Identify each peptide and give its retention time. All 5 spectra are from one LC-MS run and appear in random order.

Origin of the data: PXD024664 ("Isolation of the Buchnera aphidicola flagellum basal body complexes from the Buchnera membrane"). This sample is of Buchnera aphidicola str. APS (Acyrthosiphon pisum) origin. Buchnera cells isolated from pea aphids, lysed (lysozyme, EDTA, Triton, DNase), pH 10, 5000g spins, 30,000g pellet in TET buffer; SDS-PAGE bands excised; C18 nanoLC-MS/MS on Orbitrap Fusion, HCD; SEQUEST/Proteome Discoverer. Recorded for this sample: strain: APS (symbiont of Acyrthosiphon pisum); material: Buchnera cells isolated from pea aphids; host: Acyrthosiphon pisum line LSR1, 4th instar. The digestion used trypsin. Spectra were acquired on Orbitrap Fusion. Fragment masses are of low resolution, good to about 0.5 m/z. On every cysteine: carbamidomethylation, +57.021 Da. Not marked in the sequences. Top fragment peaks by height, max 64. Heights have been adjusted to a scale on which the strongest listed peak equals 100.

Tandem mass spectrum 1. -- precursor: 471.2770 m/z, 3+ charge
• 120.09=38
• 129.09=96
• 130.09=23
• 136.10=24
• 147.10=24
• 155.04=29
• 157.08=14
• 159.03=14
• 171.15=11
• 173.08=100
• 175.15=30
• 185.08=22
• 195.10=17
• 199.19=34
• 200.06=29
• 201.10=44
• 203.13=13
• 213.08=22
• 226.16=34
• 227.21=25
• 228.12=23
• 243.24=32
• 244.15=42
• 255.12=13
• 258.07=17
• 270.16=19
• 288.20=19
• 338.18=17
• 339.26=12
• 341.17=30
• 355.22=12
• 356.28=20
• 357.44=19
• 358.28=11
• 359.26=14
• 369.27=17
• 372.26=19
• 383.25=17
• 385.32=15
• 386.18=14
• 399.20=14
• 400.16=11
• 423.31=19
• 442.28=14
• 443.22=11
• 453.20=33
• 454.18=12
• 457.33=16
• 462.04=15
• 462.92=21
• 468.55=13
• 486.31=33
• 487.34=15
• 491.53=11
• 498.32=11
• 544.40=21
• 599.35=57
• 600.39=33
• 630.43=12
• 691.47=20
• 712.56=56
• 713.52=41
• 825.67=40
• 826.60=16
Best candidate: AEETGVLIINKPK (confident, 99%)
Ion assignments:
• 120.09=38 (n/a)
• 129.09=96 (y(1)-H2O)
• 130.09=23 (n/a)
• 136.10=24 (n/a)
• 147.10=24 (y(1))
• 155.04=29 (n/a)
• 157.08=14 (n/a)
• 159.03=14 (n/a)
• 171.15=11 (n/a)
• 173.08=100 (a(2))
• 175.15=30 (n/a)
• 185.08=22 (n/a)
• 195.10=17 (n/a)
• 199.19=34 (n/a)
• 200.06=29 (n/a)
• 201.10=44 (b(2))
• 203.13=13 (n/a)
• 213.08=22 (n/a)
• 226.16=34 (y(2)-H2O)
• 227.21=25 (n/a)
• 228.12=23 (n/a)
• 243.24=32 (n/a)
• 244.15=42 (y(2))
• 255.12=13 (n/a)
• 258.07=17 (n/a)
• 270.16=19 (n/a)
• 288.20=19 (n/a)
• 338.18=17 (n/a)
• 339.26=12 (n/a)
• 341.17=30 (n/a)
• 355.22=12 (y(3)-NH3)
• 356.28=20 (n/a)
• 357.44=19 (n/a)
• 358.28=11 (n/a)
• 359.26=14 (n/a)
• 369.27=17 (n/a)
• 372.26=19 (y(3))
• 383.25=17 (n/a)
• 385.32=15 (n/a)
• 386.18=14 (n/a)
• 399.20=14 (n/a)
• 400.16=11 (n/a)
• 423.31=19 (n/a)
• 442.28=14 (n/a)
• 443.22=11 (n/a)
• 453.20=33 (n/a)
• 454.18=12 (n/a)
• 457.33=16 (n/a)
• 462.04=15 (n/a)
• 462.92=21 (y(8)^2)
• 468.55=13 (n/a)
• 486.31=33 (y(4))
• 487.34=15 (n/a)
• 491.53=11 (y(9)^2)
• 498.32=11 (n/a)
• 544.40=21 (n/a)
• 599.35=57 (y(5))
• 600.39=33 (n/a)
• 630.43=12 (n/a)
• 691.47=20 (n/a)
• 712.56=56 (y(6))
• 713.52=41 (n/a)
• 825.67=40 (y(7))
• 826.60=16 (y(7) iso1)
RT (min): 22.0

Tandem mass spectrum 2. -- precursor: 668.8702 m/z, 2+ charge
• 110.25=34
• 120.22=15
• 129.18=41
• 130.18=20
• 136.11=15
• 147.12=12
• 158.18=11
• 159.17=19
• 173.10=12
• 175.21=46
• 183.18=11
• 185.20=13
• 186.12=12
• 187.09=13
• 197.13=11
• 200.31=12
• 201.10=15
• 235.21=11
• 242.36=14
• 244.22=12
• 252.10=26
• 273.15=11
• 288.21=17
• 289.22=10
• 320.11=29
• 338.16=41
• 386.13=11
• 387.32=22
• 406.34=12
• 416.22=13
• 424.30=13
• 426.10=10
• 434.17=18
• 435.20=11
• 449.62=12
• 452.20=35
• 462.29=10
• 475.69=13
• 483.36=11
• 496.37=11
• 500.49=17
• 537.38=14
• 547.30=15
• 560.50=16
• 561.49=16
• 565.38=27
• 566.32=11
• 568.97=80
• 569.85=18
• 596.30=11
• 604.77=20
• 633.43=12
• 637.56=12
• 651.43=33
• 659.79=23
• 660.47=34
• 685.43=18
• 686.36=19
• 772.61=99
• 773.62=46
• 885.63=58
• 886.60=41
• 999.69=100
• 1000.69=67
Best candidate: EAHNISGQLVLR (confident, 99%)
Ion assignments:
• 110.25=34 (imm H)
• 120.22=15 (n/a)
• 129.18=41 (n/a)
• 130.18=20 (n/a)
• 136.11=15 (n/a)
• 147.12=12 (n/a)
• 158.18=11 (y(1)-NH3)
• 159.17=19 (n/a)
• 173.10=12 (a(2))
• 175.21=46 (y(1))
• 183.18=11 (b(2)-H2O)
• 185.20=13 (n/a)
• 186.12=12 (n/a)
• 187.09=13 (n/a)
• 197.13=11 (n/a)
• 200.31=12 (n/a)
• 201.10=15 (b(2))
• 235.21=11 (n/a)
• 242.36=14 (n/a)
• 244.22=12 (n/a)
• 252.10=26 (n/a)
• 273.15=11 (n/a)
• 288.21=17 (y(2))
• 289.22=10 (n/a)
• 320.11=29 (b(3)-H2O)
• 338.16=41 (b(3))
• 386.13=11 (n/a)
• 387.32=22 (y(3))
• 406.34=12 (n/a)
• 416.22=13 (n/a)
• 424.30=13 (a(4))
• 426.10=10 (n/a)
• 434.17=18 (b(4)-H2O)
• 435.20=11 (n/a)
• 449.62=12 (n/a)
• 452.20=35 (b(4))
• 462.29=10 (n/a)
• 475.69=13 (n/a)
• 483.36=11 (y(4)-NH3)
• 496.37=11 (n/a)
• 500.49=17 (y(4) or y(9)^2)
• 537.38=14 (a(5))
• 547.30=15 (b(5)-H2O)
• 560.50=16 (n/a)
• 561.49=16 (n/a)
• 565.38=27 (b(5))
• 566.32=11 (b(5) iso1)
• 568.97=80 (y(10)^2)
• 569.85=18 (n/a)
• 596.30=11 (n/a)
• 604.77=20 (n/a)
• 633.43=12 (n/a)
• 637.56=12 (n/a)
• 651.43=33 (n/a)
• 659.79=23 (prec-H2O^2)
• 660.47=34 (n/a)
• 685.43=18 (y(6))
• 686.36=19 (n/a)
• 772.61=99 (y(7))
• 773.62=46 (y(7) iso1)
• 885.63=58 (y(8))
• 886.60=41 (y(8) iso1)
• 999.69=100 (y(9))
• 1000.69=67 (y(9) iso1)
RT (min): 22.7

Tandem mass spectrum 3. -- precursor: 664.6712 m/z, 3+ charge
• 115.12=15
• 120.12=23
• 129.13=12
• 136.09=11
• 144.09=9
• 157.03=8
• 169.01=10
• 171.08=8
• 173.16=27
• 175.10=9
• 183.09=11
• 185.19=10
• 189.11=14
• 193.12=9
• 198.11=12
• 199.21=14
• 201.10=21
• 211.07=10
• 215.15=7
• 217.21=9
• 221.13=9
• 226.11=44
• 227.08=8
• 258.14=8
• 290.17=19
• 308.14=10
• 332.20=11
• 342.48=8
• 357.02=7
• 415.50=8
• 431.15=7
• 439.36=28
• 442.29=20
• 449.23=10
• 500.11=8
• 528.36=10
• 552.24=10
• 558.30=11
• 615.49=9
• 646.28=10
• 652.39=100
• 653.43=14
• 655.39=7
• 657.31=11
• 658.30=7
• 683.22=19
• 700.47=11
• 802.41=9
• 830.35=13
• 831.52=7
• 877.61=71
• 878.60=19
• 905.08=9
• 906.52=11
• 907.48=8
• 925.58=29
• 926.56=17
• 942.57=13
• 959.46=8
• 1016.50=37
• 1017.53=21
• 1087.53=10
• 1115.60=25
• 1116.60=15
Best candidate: HDGLEMFEGVPQPLPVAR (confident, 99%)
Ion assignments:
• 115.12=15 (n/a)
• 120.12=23 (imm F)
• 129.13=12 (n/a)
• 136.09=11 (n/a)
• 144.09=9 (n/a)
• 157.03=8 (y(1)-H2O)
• 169.01=10 (n/a)
• 171.08=8 (n/a)
• 173.16=27 (y(3)^2)
• 175.10=9 (y(1))
• 183.09=11 (n/a)
• 185.19=10 (n/a)
• 189.11=14 (n/a)
• 193.12=9 (n/a)
• 198.11=12 (n/a)
• 199.21=14 (n/a)
• 201.10=21 (n/a)
• 211.07=10 (n/a)
• 215.15=7 (n/a)
• 217.21=9 (n/a)
• 221.13=9 (n/a)
• 226.11=44 (n/a)
• 227.08=8 (n/a)
• 258.14=8 (n/a)
• 290.17=19 (n/a)
• 308.14=10 (n/a)
• 332.20=11 (n/a)
• 342.48=8 (b(6)^2)
• 357.02=7 (n/a)
• 415.50=8 (n/a)
• 431.15=7 (n/a)
• 439.36=28 (y(8)^2)
• 442.29=20 (y(4))
• 449.23=10 (n/a)
• 500.11=8 (n/a)
• 528.36=10 (n/a)
• 552.24=10 (b(5))
• 558.30=11 (b(10)^2)
• 615.49=9 (n/a)
• 646.28=10 (n/a)
• 652.39=100 (y(6))
• 653.43=14 (y(6) iso1)
• 655.39=7 (n/a)
• 657.31=11 (n/a)
• 658.30=7 (n/a)
• 683.22=19 (b(6))
• 700.47=11 (n/a)
• 802.41=9 (a(7))
• 830.35=13 (b(7))
• 831.52=7 (b(7) iso1)
• 877.61=71 (y(8))
• 878.60=19 (y(8) iso1)
• 905.08=9 (n/a)
• 906.52=11 (n/a)
• 907.48=8 (n/a)
• 925.58=29 (n/a)
• 926.56=17 (n/a)
• 942.57=13 (n/a)
• 959.46=8 (b(8))
• 1016.50=37 (b(9))
• 1017.53=21 (b(9) iso1)
• 1087.53=10 (n/a)
• 1115.60=25 (b(10))
• 1116.60=15 (b(10) iso1)
RT (min): 41.6

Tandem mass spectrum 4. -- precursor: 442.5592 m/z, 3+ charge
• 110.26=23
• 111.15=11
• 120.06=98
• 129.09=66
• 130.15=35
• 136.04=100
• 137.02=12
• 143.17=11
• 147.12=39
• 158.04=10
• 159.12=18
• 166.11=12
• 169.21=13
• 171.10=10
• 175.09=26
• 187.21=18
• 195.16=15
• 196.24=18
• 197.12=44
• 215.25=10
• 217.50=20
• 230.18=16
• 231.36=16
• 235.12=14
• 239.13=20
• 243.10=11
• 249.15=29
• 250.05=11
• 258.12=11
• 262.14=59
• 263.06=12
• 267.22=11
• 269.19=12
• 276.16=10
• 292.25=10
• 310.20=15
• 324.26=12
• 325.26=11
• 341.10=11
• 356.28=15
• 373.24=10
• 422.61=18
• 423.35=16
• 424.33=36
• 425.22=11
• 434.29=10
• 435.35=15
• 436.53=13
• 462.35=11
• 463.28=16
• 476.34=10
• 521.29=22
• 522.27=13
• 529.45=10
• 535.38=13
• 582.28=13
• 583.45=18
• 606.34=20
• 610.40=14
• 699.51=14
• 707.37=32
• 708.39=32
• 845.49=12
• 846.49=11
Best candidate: QITHFFQNYK (confident, 99%)
Ion assignments:
• 110.26=23 (imm H)
• 111.15=11 (n/a)
• 120.06=98 (imm F)
• 129.09=66 (y(1)-H2O)
• 130.15=35 (n/a)
• 136.04=100 (imm Y)
• 137.02=12 (n/a)
• 143.17=11 (n/a)
• 147.12=39 (y(1))
• 158.04=10 (n/a)
• 159.12=18 (n/a)
• 166.11=12 (n/a)
• 169.21=13 (n/a)
• 171.10=10 (n/a)
• 175.09=26 (n/a)
• 187.21=18 (n/a)
• 195.16=15 (n/a)
• 196.24=18 (n/a)
• 197.12=44 (n/a)
• 215.25=10 (n/a)
• 217.50=20 (n/a)
• 230.18=16 (n/a)
• 231.36=16 (n/a)
• 235.12=14 (n/a)
• 239.13=20 (n/a)
• 243.10=11 (n/a)
• 249.15=29 (n/a)
• 250.05=11 (n/a)
• 258.12=11 (n/a)
• 262.14=59 (n/a)
• 263.06=12 (n/a)
• 267.22=11 (n/a)
• 269.19=12 (n/a)
• 276.16=10 (n/a)
• 292.25=10 (n/a)
• 310.20=15 (y(2))
• 324.26=12 (n/a)
• 325.26=11 (n/a)
• 341.10=11 (n/a)
• 356.28=15 (n/a)
• 373.24=10 (n/a)
• 422.61=18 (n/a)
• 423.35=16 (n/a)
• 424.33=36 (y(3))
• 425.22=11 (y(3) iso1)
• 434.29=10 (n/a)
• 435.35=15 (n/a)
• 436.53=13 (n/a)
• 462.35=11 (n/a)
• 463.28=16 (b(4)-NH3)
• 476.34=10 (n/a)
• 521.29=22 (n/a)
• 522.27=13 (n/a)
• 529.45=10 (n/a)
• 535.38=13 (n/a)
• 582.28=13 (n/a)
• 583.45=18 (n/a)
• 606.34=20 (n/a)
• 610.40=14 (n/a)
• 699.51=14 (y(5))
• 707.37=32 (n/a)
• 708.39=32 (n/a)
• 845.49=12 (n/a)
• 846.49=11 (n/a)
RT (min): 25.4

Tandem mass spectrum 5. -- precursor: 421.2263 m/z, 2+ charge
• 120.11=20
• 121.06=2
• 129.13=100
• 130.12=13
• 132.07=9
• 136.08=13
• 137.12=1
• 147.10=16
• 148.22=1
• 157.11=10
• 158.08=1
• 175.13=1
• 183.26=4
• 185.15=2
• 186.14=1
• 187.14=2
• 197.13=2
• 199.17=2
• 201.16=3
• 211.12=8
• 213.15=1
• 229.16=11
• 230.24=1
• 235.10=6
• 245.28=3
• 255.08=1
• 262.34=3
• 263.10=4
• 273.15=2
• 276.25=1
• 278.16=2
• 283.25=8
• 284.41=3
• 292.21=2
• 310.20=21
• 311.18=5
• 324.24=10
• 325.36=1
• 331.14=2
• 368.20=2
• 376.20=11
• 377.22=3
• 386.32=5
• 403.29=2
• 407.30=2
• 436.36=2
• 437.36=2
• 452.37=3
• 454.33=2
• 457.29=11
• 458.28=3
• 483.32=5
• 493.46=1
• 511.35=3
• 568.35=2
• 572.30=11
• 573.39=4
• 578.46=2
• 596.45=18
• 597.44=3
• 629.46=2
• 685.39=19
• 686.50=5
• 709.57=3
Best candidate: GVLDFYK (probable, 95%)
Ion assignments:
• 120.11=20 (imm F)
• 121.06=2 (n/a)
• 129.13=100 (a(2))
• 130.12=13 (n/a)
• 132.07=9 (n/a)
• 136.08=13 (imm Y)
• 137.12=1 (n/a)
• 147.10=16 (y(1))
• 148.22=1 (n/a)
• 157.11=10 (b(2))
• 158.08=1 (n/a)
• 175.13=1 (n/a)
• 183.26=4 (n/a)
• 185.15=2 (n/a)
• 186.14=1 (n/a)
• 187.14=2 (n/a)
• 197.13=2 (n/a)
• 199.17=2 (n/a)
• 201.16=3 (n/a)
• 211.12=8 (n/a)
• 213.15=1 (n/a)
• 229.16=11 (n/a)
• 230.24=1 (n/a)
• 235.10=6 (n/a)
• 245.28=3 (n/a)
• 255.08=1 (n/a)
• 262.34=3 (n/a)
• 263.10=4 (n/a)
• 273.15=2 (n/a)
• 276.25=1 (n/a)
• 278.16=2 (n/a)
• 283.25=8 (n/a)
• 284.41=3 (n/a)
• 292.21=2 (y(2)-H2O)
• 310.20=21 (y(2))
• 311.18=5 (n/a)
• 324.24=10 (n/a)
• 325.36=1 (n/a)
• 331.14=2 (n/a)
• 368.20=2 (n/a)
• 376.20=11 (n/a)
• 377.22=3 (n/a)
• 386.32=5 (n/a)
• 403.29=2 (n/a)
• 407.30=2 (n/a)
• 436.36=2 (n/a)
• 437.36=2 (n/a)
• 452.37=3 (n/a)
• 454.33=2 (n/a)
• 457.29=11 (y(3))
• 458.28=3 (y(3) iso1)
• 483.32=5 (n/a)
• 493.46=1 (n/a)
• 511.35=3 (n/a)
• 568.35=2 (n/a)
• 572.30=11 (y(4))
• 573.39=4 (y(4) iso1)
• 578.46=2 (n/a)
• 596.45=18 (n/a)
• 597.44=3 (n/a)
• 629.46=2 (n/a)
• 685.39=19 (y(5))
• 686.50=5 (y(5) iso1)
• 709.57=3 (n/a)
RT (min): 34.5